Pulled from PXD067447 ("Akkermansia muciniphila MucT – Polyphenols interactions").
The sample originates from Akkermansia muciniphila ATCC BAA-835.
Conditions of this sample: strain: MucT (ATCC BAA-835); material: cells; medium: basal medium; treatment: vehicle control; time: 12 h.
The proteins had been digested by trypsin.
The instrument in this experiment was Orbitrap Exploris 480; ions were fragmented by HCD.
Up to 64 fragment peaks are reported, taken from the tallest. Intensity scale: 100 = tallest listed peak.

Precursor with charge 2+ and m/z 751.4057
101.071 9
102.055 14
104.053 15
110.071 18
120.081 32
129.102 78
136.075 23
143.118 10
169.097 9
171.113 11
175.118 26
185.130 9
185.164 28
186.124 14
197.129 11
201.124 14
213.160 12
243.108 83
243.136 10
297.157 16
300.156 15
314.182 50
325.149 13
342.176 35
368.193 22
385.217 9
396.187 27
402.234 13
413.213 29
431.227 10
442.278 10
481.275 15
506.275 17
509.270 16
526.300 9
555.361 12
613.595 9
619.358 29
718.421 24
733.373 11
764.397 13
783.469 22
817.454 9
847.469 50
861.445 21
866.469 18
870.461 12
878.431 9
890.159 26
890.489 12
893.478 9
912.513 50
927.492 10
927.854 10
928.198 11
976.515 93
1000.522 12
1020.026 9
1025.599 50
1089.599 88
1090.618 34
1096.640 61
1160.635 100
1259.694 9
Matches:
1) AGNVALEEVIM[+15.9949]ALR (0.99)
Calculated monoisotopic mass: 1500.7970 Da | Cleavages seen: 9 of 13 | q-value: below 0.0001 | Neutral mass: 1500.797 Da | Residues whose order the peaks leave open: A1-N3, M11-L13
Ions assigned:
101.071 9 a2
102.055 14 immonium E
104.053 15 immonium M
110.071 18 ?
120.081 32 ?
129.102 78 ?
136.075 23 ?
143.118 10 int VA-CO
169.097 9 ?
171.113 11 int VA
175.118 26 y1
185.130 9 int AL
185.164 28 int VI-CO
186.124 14 ?
197.129 11 ?
201.124 14 ?
213.160 12 int VI
243.108 83 b3
243.136 10 ?
297.157 16 ?
300.156 15 ?
314.182 50 a4
325.149 13 b4-NH3
342.176 35 b4
368.193 22 ?
385.217 9 a5
396.187 27 b5-NH3
402.234 13 ?
413.213 29 b5
431.227 10 ?
442.278 10 y4-CH4SO
481.275 15 ?
506.275 17 y4
509.270 16 b6-NH3
526.300 9 b6
555.361 12 y5-CH4SO
613.595 9 ?
619.358 29 y5
718.421 24 y6
733.373 11 ?
764.397 13 ?
783.469 22 y7-CH4SO
817.454 9 ?
847.469 50 y7
861.445 21 ?
866.469 18 ?
870.461 12 ?
878.431 9 ?
890.159 26 ?
890.489 12 ?
893.478 9 ?
912.513 50 y8-CH4SO
927.492 10 ?
927.854 10 ?
928.198 11 ?
976.515 93 y8
1000.522 12 ?
1020.026 9 ?
1025.599 50 y9-CH4SO
1089.599 88 y9
1090.618 34 ?
1096.640 61 y10-CH4SO
1160.635 100 y10
1259.694 9 y11